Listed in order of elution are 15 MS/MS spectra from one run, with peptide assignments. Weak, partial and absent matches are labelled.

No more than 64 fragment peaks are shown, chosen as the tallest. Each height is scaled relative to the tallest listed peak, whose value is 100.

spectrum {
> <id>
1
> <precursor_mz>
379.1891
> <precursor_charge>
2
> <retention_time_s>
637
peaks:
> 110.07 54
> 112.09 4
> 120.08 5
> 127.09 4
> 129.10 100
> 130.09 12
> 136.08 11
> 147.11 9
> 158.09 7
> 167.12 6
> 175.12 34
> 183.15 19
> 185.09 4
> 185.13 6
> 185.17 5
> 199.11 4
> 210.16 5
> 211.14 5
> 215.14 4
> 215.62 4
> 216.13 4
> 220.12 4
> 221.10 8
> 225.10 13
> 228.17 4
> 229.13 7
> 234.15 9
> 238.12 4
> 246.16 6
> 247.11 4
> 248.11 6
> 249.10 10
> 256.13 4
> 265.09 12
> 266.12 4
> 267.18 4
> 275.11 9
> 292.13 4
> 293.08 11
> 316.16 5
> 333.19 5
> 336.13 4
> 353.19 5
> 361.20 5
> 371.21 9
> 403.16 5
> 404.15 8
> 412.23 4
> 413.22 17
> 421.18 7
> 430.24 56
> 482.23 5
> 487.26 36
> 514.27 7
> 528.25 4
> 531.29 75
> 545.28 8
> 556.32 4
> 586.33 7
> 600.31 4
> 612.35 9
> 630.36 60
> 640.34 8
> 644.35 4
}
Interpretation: not identified

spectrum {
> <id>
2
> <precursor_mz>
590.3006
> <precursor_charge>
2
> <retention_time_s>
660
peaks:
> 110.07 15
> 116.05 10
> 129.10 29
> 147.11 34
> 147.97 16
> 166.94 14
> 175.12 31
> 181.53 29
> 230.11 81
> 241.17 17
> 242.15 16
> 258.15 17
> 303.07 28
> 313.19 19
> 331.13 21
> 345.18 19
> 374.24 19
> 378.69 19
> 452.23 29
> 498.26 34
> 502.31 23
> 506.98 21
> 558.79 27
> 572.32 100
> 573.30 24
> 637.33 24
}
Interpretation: unidentified

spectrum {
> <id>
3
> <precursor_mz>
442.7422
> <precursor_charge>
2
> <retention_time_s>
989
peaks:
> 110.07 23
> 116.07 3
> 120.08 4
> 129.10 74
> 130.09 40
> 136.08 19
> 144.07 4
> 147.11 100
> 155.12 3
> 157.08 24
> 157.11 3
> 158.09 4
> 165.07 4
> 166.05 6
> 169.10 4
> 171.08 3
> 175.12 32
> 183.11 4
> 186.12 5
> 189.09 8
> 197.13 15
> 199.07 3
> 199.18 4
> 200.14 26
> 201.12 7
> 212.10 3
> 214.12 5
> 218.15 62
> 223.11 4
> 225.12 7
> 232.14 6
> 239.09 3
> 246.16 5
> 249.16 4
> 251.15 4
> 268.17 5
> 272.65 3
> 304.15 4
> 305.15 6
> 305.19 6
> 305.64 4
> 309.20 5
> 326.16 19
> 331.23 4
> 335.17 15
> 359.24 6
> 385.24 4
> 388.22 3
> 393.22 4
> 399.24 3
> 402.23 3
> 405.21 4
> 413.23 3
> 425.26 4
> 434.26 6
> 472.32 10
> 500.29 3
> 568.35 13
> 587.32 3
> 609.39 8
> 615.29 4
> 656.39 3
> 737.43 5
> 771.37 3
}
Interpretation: no confident match

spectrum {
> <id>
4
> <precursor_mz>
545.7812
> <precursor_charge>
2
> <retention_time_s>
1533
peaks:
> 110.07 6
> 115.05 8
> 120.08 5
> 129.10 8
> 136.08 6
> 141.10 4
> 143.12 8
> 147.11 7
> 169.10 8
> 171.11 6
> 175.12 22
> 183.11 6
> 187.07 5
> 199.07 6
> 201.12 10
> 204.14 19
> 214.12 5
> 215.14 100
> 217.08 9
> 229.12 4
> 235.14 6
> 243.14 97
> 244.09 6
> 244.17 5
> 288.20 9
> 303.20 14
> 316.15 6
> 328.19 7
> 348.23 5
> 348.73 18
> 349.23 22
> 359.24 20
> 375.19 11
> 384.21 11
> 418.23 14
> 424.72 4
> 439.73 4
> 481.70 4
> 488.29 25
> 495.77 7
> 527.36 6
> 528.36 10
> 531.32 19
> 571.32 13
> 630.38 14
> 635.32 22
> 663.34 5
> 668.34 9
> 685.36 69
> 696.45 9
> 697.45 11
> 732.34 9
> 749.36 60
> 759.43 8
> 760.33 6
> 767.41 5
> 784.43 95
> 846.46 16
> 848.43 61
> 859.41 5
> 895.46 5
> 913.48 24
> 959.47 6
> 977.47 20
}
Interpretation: no peptide assigned

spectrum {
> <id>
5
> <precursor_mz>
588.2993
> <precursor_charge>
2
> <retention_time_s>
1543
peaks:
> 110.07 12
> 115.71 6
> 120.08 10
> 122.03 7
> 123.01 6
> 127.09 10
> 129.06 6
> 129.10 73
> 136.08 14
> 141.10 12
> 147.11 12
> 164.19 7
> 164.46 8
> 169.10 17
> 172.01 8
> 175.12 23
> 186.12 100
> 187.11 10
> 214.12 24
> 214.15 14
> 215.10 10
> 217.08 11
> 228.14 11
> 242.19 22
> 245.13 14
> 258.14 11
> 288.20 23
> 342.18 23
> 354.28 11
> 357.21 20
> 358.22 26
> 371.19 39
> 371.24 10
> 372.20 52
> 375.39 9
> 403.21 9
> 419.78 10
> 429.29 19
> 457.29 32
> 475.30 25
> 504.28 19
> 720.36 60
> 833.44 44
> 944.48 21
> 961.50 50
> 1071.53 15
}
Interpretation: no confident match

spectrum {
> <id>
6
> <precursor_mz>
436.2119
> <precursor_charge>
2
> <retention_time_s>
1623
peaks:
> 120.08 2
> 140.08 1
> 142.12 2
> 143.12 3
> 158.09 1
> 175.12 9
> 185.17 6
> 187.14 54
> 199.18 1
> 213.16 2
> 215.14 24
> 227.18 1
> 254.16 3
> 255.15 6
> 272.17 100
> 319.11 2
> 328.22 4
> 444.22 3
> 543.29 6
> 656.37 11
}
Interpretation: unidentified

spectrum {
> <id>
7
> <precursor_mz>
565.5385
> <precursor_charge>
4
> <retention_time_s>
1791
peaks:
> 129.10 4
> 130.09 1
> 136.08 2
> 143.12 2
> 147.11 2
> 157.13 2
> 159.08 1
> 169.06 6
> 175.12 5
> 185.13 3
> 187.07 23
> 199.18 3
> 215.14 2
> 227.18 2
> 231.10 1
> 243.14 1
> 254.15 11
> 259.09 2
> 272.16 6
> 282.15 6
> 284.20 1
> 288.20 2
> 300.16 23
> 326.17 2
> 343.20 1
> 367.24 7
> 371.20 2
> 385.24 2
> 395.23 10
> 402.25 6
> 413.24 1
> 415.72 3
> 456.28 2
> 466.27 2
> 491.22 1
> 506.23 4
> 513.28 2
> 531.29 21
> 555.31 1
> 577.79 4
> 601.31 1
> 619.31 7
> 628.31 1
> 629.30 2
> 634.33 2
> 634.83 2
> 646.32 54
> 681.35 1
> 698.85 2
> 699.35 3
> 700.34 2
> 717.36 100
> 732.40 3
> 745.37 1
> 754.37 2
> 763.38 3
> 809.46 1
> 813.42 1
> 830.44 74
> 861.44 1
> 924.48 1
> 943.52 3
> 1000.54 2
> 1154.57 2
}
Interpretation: none found

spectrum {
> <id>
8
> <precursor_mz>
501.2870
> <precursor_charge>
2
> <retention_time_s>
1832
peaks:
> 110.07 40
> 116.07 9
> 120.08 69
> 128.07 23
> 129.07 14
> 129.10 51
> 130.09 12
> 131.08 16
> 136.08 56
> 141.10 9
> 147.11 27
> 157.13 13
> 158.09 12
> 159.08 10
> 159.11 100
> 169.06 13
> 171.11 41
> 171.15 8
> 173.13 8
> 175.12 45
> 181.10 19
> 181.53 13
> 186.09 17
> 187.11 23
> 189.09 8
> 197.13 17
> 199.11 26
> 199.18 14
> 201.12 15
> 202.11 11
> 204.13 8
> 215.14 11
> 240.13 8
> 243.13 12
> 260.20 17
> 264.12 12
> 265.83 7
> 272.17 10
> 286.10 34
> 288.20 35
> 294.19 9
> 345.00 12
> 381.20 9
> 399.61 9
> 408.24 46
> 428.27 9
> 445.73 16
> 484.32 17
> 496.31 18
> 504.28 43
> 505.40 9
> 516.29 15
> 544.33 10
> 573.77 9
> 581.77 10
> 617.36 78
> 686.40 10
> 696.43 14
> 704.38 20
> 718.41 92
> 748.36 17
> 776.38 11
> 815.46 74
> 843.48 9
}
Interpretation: SVPTISELR
Conf.: high, 85%
Source protein: Serine/threonine-protein kinase pelle (pll, Q05652) | Protein positions: 132-140 | Organism: Drosophila melanogaster
Peaks accounted for:
- y1, 175.12
- y2, 288.20
- y4, 504.28
- y5, 617.36
- y6, 718.41
- y7, 815.46
- y7++, 408.24
- b2, 187.11
- y1-NH3, 158.09
- a2, 159.11

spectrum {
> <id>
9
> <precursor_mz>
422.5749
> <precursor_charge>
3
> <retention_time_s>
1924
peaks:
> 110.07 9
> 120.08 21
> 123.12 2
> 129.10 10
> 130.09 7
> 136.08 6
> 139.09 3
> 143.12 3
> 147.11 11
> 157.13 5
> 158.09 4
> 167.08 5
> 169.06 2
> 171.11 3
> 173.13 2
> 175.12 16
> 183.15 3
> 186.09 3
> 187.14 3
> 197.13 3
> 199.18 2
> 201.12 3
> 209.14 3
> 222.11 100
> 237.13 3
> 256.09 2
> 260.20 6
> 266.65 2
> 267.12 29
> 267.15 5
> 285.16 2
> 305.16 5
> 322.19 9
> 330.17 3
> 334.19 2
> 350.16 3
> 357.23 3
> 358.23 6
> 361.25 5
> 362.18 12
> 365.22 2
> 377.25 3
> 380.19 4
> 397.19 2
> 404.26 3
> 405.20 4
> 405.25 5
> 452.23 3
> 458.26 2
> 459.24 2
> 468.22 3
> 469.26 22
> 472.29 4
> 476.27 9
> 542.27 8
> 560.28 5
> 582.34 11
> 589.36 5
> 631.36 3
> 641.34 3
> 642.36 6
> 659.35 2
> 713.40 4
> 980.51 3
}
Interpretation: ELHPTVLDTLK
Conf.: very high, 98%
Source protein: GTPase Era, mitochondrial (Dmel\CG7488, Q9VG07) | Protein positions: 160-170 | Organism: Drosophila melanogaster
Peaks accounted for:
- y1, 147.11
- y2, 260.20
- y3, 361.25
- y4, 476.27
- y5, 589.36
- b3, 380.19
- y1-H2O, 129.10
- y1-NH3, 130.09
- b3-H2O, 362.18
- b5-H2O, 560.28
- b6-H2O, 659.35
- immonium H, 110.07

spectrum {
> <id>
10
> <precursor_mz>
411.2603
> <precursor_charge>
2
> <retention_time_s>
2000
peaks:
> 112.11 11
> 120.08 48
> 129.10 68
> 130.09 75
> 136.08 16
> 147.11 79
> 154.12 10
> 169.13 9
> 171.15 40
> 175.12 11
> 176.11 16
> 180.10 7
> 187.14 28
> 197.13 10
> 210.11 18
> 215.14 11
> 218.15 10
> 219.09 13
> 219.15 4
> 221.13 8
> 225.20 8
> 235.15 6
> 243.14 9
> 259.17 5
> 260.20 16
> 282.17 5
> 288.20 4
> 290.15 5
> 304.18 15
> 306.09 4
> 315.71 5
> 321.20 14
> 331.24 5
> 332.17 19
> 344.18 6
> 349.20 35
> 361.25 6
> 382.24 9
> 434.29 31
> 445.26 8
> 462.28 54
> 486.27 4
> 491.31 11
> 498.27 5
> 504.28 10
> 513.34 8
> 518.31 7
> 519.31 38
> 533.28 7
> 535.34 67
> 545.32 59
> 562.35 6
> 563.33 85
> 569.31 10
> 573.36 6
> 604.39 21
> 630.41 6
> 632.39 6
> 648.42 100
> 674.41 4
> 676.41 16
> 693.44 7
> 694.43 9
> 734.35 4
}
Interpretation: not identified

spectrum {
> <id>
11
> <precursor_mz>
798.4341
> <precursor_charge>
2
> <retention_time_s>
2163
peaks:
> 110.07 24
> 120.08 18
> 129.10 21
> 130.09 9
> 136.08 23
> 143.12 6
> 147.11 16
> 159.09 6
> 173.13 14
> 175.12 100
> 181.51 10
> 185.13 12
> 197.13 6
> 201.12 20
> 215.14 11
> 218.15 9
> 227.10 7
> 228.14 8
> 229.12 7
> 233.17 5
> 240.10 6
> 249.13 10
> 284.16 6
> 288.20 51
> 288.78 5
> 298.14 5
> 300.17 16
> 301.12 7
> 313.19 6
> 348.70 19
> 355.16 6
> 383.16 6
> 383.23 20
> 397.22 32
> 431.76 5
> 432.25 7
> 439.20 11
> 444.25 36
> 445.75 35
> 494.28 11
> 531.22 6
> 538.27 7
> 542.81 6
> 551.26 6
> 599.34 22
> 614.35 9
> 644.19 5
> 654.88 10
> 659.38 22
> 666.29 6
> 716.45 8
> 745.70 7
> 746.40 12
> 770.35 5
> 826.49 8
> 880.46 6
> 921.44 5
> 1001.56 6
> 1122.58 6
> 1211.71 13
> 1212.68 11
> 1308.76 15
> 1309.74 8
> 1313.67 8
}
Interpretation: unidentified
Seems to contain ions of: VVRPM(+15.99)PPPPPPPIAALSPGLASSK (3+), giving y1 147.11, b5 599.34, y8 746.40, y11 1001.56, y13 1211.71, y14 1308.76

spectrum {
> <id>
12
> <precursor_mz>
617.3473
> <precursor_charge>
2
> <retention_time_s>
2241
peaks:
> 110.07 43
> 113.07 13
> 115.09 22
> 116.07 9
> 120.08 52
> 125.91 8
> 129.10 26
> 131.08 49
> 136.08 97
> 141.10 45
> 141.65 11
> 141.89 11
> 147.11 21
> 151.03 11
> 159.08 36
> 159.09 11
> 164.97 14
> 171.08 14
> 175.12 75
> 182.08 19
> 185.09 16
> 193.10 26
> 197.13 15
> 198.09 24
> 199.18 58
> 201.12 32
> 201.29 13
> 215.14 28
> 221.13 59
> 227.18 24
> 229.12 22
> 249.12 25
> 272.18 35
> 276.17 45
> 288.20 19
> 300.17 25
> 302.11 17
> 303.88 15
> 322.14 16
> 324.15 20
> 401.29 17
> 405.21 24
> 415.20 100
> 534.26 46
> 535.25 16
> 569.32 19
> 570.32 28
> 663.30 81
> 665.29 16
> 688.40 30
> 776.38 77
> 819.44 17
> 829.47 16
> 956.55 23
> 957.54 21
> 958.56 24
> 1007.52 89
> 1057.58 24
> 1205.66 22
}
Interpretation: ILSTMLSEAIR
Conf.: moderate, 75%
Peaks accounted for:
- y1, 175.12
- y2, 288.20
- y6, 688.40
- y7, 819.44
- y9, 1007.52
- b2, 227.18
- a2, 199.18

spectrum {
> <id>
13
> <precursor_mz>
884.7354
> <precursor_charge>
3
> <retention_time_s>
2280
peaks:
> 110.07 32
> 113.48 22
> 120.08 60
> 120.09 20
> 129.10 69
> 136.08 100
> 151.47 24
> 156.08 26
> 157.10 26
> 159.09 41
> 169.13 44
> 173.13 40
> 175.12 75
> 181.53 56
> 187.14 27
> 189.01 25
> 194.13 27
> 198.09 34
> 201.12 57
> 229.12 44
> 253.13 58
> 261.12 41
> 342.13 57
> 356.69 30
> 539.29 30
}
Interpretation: unassigned

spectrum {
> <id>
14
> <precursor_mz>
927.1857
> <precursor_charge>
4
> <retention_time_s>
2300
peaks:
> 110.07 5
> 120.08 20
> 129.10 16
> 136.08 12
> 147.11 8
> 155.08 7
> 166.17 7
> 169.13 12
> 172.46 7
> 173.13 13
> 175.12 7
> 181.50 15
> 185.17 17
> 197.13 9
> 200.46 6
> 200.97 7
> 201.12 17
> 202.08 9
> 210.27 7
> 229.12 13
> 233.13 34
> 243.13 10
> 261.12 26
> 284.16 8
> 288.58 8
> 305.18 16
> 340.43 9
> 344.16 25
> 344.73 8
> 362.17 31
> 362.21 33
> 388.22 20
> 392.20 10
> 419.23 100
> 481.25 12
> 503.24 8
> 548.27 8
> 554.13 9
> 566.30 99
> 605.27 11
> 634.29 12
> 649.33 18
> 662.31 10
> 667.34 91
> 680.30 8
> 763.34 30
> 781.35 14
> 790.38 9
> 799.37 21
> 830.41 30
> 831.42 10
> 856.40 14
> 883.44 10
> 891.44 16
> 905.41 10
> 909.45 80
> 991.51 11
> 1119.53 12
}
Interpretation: unassigned

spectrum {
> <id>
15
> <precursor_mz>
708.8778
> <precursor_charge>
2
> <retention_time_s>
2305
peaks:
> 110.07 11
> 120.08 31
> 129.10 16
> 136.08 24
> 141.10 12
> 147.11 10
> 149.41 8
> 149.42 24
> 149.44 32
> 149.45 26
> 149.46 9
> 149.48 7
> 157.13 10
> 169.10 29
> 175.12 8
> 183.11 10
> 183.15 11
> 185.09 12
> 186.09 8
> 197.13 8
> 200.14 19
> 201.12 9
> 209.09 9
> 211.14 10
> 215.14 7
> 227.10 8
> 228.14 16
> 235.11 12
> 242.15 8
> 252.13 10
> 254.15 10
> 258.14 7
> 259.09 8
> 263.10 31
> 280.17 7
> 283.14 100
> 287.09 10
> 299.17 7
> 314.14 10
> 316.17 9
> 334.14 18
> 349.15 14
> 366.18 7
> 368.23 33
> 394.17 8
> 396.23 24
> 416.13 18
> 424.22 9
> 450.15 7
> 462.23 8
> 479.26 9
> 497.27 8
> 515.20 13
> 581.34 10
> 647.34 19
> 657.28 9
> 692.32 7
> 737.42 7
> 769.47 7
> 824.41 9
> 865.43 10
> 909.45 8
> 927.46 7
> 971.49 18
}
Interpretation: unknown

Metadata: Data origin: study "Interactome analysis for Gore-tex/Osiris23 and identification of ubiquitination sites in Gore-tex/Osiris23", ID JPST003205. Source organism: Drosophila melanogaster. Sample conditions: strain: Schneider 2 (S2) cells; material: cultured cells; medium: Sf-900II serum-free medium. The proteins underwent trypsin digestion.